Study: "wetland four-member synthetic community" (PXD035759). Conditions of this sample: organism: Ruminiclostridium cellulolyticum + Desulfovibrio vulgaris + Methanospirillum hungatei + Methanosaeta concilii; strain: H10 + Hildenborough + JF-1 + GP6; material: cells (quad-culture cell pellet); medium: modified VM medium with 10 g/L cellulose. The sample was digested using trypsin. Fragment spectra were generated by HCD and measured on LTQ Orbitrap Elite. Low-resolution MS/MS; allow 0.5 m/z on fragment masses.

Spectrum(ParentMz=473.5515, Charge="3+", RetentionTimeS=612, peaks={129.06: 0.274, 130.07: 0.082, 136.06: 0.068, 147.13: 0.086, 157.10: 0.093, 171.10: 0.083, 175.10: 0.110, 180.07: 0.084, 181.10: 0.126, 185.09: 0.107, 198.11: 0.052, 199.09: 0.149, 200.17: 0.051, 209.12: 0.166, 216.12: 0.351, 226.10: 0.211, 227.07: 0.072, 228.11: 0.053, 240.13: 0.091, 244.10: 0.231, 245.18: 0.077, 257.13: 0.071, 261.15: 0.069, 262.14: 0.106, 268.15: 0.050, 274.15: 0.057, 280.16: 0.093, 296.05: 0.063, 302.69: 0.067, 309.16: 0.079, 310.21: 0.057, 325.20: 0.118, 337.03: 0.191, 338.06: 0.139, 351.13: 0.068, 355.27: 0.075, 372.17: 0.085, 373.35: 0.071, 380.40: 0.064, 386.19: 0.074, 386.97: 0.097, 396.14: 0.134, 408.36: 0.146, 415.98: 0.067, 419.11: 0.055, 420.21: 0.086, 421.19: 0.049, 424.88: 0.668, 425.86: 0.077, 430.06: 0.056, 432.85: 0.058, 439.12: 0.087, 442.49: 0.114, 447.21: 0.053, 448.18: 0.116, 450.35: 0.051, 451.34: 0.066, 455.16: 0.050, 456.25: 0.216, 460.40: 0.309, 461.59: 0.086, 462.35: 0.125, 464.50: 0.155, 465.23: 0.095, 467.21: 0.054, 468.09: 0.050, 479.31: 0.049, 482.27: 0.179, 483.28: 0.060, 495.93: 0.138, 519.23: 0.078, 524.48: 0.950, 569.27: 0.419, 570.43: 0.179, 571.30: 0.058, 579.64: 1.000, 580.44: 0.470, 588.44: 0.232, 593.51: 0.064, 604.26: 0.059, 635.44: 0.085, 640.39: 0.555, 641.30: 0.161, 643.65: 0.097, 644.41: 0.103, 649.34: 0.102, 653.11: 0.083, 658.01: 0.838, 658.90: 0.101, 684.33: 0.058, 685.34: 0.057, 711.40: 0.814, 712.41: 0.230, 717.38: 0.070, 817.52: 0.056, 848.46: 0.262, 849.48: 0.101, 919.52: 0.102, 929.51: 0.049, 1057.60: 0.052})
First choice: NEQGAAHAASGYSR, 99%
Theoretical neutral mass: 1417.6335 Da | Bond coverage: 12 of 13 | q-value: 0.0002 | Species: Ruminiclostridium cellulolyticum
Peak identities:
579.64,b12^2
524.48,y11^2
711.40,y7
424.88,y8^2
640.39,y6
569.27,y5
216.12,a2
460.40,y9^2
848.46,y8
588.44,y12^2
244.10,b2
712.41,y7 M+1
226.10,b2-18
570.43,y5 M+1
482.27,y4
641.30,y6 M+1
495.93,y10^2
175.10,y1
262.14,y2
919.52,y9
849.48,y8 M+1
465.23,y4-17
157.10,y1-18
372.17,b3
653.11,y13^2
136.06,immonium Y